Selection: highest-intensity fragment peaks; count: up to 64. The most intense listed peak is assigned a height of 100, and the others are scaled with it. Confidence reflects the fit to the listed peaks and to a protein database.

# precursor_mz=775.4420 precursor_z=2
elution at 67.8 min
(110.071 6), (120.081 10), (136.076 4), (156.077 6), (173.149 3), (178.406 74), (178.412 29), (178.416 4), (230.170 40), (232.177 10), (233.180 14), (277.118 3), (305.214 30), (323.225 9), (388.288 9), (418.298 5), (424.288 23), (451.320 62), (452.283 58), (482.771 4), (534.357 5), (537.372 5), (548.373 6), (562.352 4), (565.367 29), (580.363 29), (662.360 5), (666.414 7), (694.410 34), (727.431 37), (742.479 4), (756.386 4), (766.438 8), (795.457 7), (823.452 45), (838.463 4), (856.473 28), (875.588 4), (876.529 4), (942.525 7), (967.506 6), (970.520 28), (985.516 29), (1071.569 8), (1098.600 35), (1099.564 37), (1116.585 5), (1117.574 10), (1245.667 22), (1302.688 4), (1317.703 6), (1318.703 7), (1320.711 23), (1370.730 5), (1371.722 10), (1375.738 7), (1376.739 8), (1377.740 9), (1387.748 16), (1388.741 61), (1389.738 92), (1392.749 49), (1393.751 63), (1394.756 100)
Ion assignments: y1 451.320, y2 580.363, y3 727.431, y4 856.473, y5 985.516, y6 1098.600, b1 452.283, b2 565.367, b3 694.410, b4 823.452, b5 970.520, b6 1099.564, y2-H2O 562.352, y4-H2O 838.463, y5-H2O 967.506, a1 424.288, a2 537.372, a3 666.414, a4 795.457, a5 942.525, a6 1071.569, parent-H2O^2 766.438, Imm-F 120.081, intact tag 305.214
What it could be:
- [TMTpro]-FLEEFEK[TMTpro] [99%]
PTMs: a TMTpro tag on the N-terminus and a TMTpro tag on K7
Chemical formula: C61[13C]14H114N10[15N]4O20
Monoisotopic mass: 1548.8685 Da
Intensity explained: 43%
Cleavages seen: 6 of 6
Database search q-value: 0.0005
Protein match: Rap guanine nucleotide exchange factor 6 (RAPGEF6, Q8TEU7)
Taxon: Homo sapiens
Stretches of unproven order: none

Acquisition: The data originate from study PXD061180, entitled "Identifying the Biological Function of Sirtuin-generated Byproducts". Source organism: Homo sapiens. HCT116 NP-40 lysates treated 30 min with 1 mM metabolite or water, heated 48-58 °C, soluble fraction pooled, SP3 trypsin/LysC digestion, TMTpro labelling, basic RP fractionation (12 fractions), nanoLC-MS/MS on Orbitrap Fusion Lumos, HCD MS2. Recorded for this sample: strain: HCT116; material: cell lysate; extract: soluble fraction after 48-58 °C heat gradient; multiplexed treatments: water control, O-acetyl-ADP-ribose, ADP-ribose, nicotinamide, NAD, AMP (1 mM each). Protease for the digest: trypsin. Peptides were fragmented with HCD and the spectra were recorded on Orbitrap Fusion Lumos.